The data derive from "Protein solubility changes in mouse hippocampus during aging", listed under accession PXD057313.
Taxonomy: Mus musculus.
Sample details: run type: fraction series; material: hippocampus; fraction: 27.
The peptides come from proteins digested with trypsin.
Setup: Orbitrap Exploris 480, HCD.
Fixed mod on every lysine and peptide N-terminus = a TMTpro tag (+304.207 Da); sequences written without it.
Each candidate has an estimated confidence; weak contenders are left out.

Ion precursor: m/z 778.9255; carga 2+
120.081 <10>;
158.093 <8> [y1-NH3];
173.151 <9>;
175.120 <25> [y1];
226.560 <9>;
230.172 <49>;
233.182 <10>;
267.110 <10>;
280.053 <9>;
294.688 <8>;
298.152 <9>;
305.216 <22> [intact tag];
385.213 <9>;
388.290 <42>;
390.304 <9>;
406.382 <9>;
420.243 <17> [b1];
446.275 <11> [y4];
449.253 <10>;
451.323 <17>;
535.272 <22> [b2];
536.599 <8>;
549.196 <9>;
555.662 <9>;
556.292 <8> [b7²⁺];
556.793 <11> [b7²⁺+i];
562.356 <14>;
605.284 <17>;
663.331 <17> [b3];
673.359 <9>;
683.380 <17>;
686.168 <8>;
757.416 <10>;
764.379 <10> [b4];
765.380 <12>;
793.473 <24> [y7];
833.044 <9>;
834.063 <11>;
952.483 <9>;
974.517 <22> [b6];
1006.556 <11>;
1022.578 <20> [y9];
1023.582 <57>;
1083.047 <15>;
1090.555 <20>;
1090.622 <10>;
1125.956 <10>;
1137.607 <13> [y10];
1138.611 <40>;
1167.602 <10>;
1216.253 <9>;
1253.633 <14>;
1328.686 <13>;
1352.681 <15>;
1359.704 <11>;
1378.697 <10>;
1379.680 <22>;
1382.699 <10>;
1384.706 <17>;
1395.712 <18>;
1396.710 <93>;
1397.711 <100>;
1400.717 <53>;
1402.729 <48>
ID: DDQTPLHISAR [99%]
PTMs: only the fixed ones | Share of listed intensity explained: 19% | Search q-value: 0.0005 | Protein's organism: Mus musculus | Observed mass: 1555.836 Da